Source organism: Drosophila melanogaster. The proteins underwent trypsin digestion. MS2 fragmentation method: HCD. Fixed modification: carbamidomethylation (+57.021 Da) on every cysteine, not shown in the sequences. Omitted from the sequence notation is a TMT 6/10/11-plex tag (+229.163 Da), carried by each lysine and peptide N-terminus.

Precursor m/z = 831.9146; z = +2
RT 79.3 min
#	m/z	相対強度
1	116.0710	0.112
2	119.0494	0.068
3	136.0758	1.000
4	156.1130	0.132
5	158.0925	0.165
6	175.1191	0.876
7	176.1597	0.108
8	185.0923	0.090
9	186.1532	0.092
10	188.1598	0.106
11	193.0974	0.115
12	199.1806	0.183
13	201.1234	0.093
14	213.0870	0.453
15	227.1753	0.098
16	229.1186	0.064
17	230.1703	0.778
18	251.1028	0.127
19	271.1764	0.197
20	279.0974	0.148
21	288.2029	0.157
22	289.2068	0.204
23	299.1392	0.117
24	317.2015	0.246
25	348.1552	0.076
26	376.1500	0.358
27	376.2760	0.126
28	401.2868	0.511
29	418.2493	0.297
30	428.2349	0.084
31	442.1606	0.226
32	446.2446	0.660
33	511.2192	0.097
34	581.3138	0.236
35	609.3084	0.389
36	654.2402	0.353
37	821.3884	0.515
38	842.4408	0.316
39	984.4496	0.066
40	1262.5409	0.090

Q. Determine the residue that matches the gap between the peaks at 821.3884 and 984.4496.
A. Spacing 163.0612 -> tyrosine (Y), residue mass 163.0633.

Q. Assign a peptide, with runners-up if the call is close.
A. SEYPDYYDIIR
Certainty: 99%
Runners-up: none close

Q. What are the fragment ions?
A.
immonium Y 136.0758
y(1)-NH3 158.0925
y(1) 175.1191
internal PD-CO 185.0923
internal II-CO 199.1806
internal DI-CO 201.1234
internal PD 213.0870
internal II 227.1753
internal DI 229.1186
tag ion 230.1703
internal DY-CO 251.1028
y(2)-NH3 271.1764
internal DY 279.0974
y(2) 288.2029
a(1) 289.2068
b(1) 317.2015
internal YPD 376.1500
y(3) 401.2868
a(2) 418.2493
b(2)-H2O 428.2349
internal DYY 442.1606
b(2) 446.2446
a(3) 581.3138
b(3) 609.3084
internal PDYYD 654.2402
b(5) 821.3884
y(6) 842.4408
b(6) 984.4496
b(8) 1262.5409

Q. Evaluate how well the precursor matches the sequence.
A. The error is +0.4 ppm relative to the theoretical m/z of 831.9143.